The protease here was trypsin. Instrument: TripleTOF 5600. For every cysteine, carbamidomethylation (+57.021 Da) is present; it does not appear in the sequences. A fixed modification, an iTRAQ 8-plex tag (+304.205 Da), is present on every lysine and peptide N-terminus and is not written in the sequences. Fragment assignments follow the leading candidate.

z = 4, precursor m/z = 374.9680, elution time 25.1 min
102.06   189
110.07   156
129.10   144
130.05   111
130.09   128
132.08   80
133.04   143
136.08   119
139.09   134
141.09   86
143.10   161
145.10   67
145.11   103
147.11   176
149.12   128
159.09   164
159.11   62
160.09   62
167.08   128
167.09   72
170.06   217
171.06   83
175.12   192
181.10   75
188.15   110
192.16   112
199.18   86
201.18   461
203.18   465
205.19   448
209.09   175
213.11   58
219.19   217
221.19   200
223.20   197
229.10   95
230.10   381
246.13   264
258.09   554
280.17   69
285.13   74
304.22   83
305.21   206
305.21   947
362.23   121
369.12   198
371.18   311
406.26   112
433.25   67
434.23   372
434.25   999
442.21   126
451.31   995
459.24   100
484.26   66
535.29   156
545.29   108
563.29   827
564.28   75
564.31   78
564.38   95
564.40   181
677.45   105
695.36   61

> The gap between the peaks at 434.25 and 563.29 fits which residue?
The spacing comes out at 129.04. That corresponds to glutamate (E), residue mass 129.04.

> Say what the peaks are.
immonium E	102.06
immonium C(cam)	133.04
PCL internal	371.18
a1	406.26
b1	434.25
y1	451.31
PCLL internal	484.26
a2	535.29
b2-H2O	545.29
b2	563.29
y2	564.40

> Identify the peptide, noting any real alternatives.
EEPCLLK
Reliability: 95%
Alternative assignments: none

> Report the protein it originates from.
Calponin-homology (CH) domain-containing protein (FLNC, A0ABI7X0H7), residues 2004 to 2010 (shared; other genes: 1).

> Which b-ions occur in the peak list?
b1 and b2.

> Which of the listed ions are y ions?
y1 and y2.

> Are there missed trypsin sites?
No, none.